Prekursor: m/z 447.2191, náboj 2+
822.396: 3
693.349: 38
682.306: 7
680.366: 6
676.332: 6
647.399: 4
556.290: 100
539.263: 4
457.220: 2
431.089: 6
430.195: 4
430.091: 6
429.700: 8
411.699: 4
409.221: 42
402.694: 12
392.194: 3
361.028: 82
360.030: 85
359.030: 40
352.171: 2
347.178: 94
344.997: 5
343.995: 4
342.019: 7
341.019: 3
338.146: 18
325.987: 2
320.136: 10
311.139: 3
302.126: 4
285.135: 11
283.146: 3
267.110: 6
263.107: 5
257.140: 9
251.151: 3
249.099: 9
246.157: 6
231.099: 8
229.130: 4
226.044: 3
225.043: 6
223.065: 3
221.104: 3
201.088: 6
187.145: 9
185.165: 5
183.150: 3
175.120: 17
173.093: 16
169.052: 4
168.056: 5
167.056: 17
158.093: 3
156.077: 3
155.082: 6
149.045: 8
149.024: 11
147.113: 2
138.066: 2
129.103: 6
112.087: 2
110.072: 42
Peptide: AEHFYAR
ID confidence: confident
Matched intensity: 54% | Bond coverage: 6 of 6 | From protein: Stabilizer of axonemal microtubules 5 (SAXO5, Q8NA69) | Location: 290-296 | Organism: Homo sapiens | Observed mass: 892.424 Da | Residues the ladder does not order: none
Peaks accounted for: {"110.07": "imm. H", "112.09": "imm. R-NH3", "158.09": "y1-NH3", "173.09": "a2", "175.12": "y1", "201.09": "b2", "229.13": "y2-NH3", "246.16": "y2", "249.10": "internal EH-H2O", "257.14": "internal HF-CO", "267.11": "internal EH", "283.15": "internal FY-CO", "285.14": "internal HF", "311.14": "internal FY", "320.14": "b3-H2O", "338.15": "b3", "347.18": "y5^2", "392.19": "y3-NH3", "402.69": "y6-H2O^2", "409.22": "y3", "411.70": "y6^2", "539.26": "y4-NH3", "556.29": "y4", "693.35": "y5", "822.40": "y6"}

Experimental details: The analysed material came from Homo sapiens. Proteins were digested with trypsin. Precursors were fragmented using HCD.